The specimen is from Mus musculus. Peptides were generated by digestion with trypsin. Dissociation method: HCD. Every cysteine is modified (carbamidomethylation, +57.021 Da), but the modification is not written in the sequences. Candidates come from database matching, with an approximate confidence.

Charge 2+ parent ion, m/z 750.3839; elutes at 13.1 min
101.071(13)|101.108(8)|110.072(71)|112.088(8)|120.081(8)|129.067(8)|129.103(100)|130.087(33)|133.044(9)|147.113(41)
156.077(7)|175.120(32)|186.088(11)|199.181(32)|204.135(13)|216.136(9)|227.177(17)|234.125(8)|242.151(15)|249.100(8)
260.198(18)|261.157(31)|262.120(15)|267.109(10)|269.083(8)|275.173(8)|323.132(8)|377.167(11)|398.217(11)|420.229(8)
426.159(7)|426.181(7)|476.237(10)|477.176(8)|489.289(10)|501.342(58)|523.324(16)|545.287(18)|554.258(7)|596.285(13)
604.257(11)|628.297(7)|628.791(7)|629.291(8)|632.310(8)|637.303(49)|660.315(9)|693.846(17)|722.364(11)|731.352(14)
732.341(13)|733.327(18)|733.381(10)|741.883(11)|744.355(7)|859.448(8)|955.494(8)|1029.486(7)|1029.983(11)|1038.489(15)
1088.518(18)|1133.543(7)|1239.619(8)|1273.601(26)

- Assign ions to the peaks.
  y1-18	129.10
Imm-H	110.07
y12(2+)	637.30
y1	147.11
y1-17	130.09
a2	199.18
y3	261.16
y12	1273.60
y5	545.29
y10	1088.52
y13(2+)	693.85
b2	227.18
y7	731.35
y2	204.14
Imm-Q	101.07
int(GQ)	186.09
y4	398.22
y6	660.32
y8	859.45
b9	955.49
b11	1239.62
Imm-F	120.08
y12-17(2+) isotope	629.29
Imm-K	101.11
y12-17(2+)	628.79
y12-18(2+)	628.30

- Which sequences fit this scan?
  LIGQNDKADFHGGK
Match confidence: high, 99%
Other contenders: n/a

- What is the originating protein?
  Alpha-2-antiplasmin (Serpinf2, Q61247), residues 455 to 468.

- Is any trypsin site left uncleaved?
  No cut occurred after K7, so the count is 1.

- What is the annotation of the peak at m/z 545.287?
  Ion y5 is the peak at m/z 545.287: the last 5 residues (FHGGK), charge 1+.